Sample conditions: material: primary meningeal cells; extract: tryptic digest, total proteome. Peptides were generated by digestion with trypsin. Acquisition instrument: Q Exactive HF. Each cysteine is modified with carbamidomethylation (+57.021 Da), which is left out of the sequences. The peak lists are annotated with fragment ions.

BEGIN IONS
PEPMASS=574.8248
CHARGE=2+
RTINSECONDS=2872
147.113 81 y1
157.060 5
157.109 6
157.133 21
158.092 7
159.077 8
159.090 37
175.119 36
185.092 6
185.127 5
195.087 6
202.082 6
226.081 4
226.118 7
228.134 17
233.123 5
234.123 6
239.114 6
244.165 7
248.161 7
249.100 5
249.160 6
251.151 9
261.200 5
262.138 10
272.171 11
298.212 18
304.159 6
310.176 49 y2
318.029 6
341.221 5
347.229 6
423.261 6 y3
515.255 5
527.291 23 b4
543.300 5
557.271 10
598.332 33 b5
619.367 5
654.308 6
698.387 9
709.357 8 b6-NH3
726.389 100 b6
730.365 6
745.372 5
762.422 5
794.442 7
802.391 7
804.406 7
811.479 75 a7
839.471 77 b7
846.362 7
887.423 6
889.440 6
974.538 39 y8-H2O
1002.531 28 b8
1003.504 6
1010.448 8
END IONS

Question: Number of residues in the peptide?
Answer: Its length is 9 residues.

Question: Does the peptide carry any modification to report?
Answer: No reportable modification.

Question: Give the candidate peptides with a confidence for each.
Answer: RLQEAQLYK
Estimated probability: 0.99

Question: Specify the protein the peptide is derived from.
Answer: Tetratricopeptide repeat protein 9C (TTC9C, Q8N5M4), residues 4 to 12.